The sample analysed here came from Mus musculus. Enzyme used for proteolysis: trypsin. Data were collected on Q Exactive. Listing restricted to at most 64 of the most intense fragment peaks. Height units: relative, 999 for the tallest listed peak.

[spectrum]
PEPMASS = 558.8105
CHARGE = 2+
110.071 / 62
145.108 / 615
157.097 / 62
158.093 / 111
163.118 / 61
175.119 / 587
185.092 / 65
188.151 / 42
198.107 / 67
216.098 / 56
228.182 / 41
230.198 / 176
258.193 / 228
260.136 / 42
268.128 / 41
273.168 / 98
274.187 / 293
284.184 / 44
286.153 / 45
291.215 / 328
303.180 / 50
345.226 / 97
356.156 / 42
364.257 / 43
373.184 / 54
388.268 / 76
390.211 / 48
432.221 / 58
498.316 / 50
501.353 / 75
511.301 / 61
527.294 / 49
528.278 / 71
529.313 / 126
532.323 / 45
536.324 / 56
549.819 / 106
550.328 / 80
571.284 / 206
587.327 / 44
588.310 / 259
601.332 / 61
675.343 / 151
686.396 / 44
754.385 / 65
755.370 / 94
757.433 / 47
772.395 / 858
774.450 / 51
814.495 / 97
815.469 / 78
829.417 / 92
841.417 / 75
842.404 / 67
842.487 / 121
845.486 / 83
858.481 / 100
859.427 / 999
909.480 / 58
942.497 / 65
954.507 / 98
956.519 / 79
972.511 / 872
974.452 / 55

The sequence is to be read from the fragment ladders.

For the precursor at m/z 558.8105 in charge state 2+, the neutral mass is 1115.606 Da.

Reading from the C-terminal end, the y series starts at water plus a proton (19.018):
y1 175.119: +156.101 = R
y2 303.180: +128.061 = Q
y3 390.211: +87.031 = S
y5 588.310: +198.099 = possibly P + T (order not shown)
y6 675.343: +87.033 = S
y7 772.395: +97.052 = P
y8 859.427: +87.032 = S
From the last y ion to the intact peptide (MH+): 257.19 = L/I with the terminal +144.10

b ions: N-terminus first, starting mass one proton (1.007):
b1 258.193: +257.186 = L/I with the terminal +144.10
b2 345.226: +87.033 = S
b4 529.313: +184.087 = possibly P + S (order not shown)
b? 942.497: +413.184 = a gap, not read here
From the final b ion to the full peptide (MH+, water subtracted): 156.11 = R

What the steps support is [+144.1021]-LSPS[198.099]SQR; they leave the rest open. Each L may be isoleucine.

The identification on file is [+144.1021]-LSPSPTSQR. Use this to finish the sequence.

Gap 198.099 -> PT (198.100)
The peptide's calculated mass is 1115.606 Da.

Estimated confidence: 99%
Ions assigned:
* 145.108 = intact tag
* 157.097 = internal SP-CO
* 158.093 = y1-NH3
* 175.119 = y1
* 185.092 = internal SP
* 216.098 = internal SQ
* 230.198 = a1
* 258.193 = b1
* 286.153 = y2-NH3
* 303.180 = y2
* 345.226 = b2
* 373.184 = y3-NH3
* 390.211 = y3
* 511.301 = b4-H2O
* 529.313 = b4
* 571.284 = y5-NH3
* 588.310 = y5
* 675.343 = y6
* 754.385 = y7-H2O
* 755.370 = y7-NH3
* 772.395 = y7
* 841.417 = y8-H2O
* 842.404 = y8-NH3
* 859.427 = y8
* 942.497 = b8